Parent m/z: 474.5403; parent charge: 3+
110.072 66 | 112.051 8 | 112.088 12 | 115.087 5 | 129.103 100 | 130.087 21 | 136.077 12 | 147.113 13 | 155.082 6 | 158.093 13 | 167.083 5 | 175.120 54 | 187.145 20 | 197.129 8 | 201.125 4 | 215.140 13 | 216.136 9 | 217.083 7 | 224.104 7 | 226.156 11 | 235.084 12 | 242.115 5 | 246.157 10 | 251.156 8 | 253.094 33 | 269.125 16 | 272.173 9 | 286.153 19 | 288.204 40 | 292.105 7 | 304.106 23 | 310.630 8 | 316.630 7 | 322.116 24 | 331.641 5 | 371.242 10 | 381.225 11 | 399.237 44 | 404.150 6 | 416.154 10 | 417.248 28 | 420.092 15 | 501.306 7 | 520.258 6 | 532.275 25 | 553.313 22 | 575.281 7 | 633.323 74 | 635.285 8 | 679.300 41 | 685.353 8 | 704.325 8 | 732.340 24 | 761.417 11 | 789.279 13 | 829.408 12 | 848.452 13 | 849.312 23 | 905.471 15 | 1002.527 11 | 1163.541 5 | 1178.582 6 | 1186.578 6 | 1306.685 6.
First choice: HDS(ph)PGSKTDELR [very strong, 99%]
Modifications: phosphorylation on S3; Monoisotopic mass: 1420.5984 Da; Share of listed intensity explained: 48%; Bond coverage: 10 of 11; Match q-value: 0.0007; From protein: PSI domain-containing protein (A0A913WR47); Residues: 278-289; Protein's organism: Exaiptasia diaphana; Residues the ladder does not order: H1-D2
Identified fragments:
110.07,imm H
112.09,imm R-NH3
155.08,int PG
158.09,y1-NH3
175.12,y1
216.14,int SK
217.08,int TD
224.10,int PGS-H2O
235.08,b2-H2O
242.12,int PGS
253.09,b2
288.20,y2
322.12,b3-H3PO4
399.24,y3-H2O
417.25,y3
420.09,b3
532.28,y4
633.32,y5
761.42,y6
848.45,y7
905.47,y8
1002.53,y9
1186.58,y11-H3PO4

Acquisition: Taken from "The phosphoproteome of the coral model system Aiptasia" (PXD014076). The sample is from Exaiptasia diaphana. The sample: material: whole anemones; extract: TiO2 phosphopeptide enrichment after high pH fractionation. enzyme=trypsin. Charge deconvolution was applied to those fragments whose charge was readable.